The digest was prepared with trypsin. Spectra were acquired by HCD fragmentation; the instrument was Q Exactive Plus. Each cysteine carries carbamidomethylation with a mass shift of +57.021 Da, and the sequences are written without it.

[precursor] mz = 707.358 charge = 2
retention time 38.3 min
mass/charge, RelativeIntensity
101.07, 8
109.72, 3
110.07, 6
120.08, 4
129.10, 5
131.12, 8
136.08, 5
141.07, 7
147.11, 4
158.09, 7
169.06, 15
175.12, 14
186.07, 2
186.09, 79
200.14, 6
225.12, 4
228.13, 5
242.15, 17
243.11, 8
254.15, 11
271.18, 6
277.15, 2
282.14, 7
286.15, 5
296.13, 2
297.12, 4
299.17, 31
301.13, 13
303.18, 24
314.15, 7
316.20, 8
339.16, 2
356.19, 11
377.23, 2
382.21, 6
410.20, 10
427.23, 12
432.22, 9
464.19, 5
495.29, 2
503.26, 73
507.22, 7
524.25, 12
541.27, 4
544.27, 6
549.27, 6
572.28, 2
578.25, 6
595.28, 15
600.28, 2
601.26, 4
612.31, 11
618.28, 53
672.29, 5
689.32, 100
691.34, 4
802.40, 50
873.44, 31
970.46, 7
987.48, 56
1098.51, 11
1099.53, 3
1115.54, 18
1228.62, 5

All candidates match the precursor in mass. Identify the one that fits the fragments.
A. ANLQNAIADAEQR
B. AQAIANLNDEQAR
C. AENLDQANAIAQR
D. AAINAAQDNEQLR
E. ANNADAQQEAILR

ANLQNAIADAEQR, listed as A. The b and y ion matches total 16 for A, 3 for B, 2 for C, 1 for D and 3 for E.

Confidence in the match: 99%
Fragment ions: 101.07 -> immonium Q | 158.09 -> a2 | 169.06 -> b2-NH3 | 175.12 -> y1 | 186.09 -> b2 | 200.14 -> int(NL-CO) | 228.13 -> int(NL) | 242.15 -> int(LQ) | 243.11 -> int(QN) | 271.18 -> a3 | 282.14 -> b3-NH3 | 286.15 -> y2-NH3 | 299.17 -> b3 | 303.18 -> y2 | 314.15 -> int(QNA) | 356.19 -> int(NLQ) | 410.20 -> b4-NH3 | 427.23 -> b4 | 432.22 -> y3 | 503.26 -> y4 | 524.25 -> b5-NH3 | 541.27 -> b5 | 549.27 -> y10-H2O^2+ | 595.28 -> b6-NH3 | 600.28 -> y5-H2O | 601.26 -> y5-NH3 | 612.31 -> b6 | 618.28 -> y5 | 672.29 -> y6-NH3 | 689.32 -> y6 | 802.40 -> y7 | 873.44 -> y8 | 970.46 -> y9-NH3 | 987.48 -> y9 | 1098.51 -> y10-NH3 | 1115.54 -> y10 | 1228.62 -> y11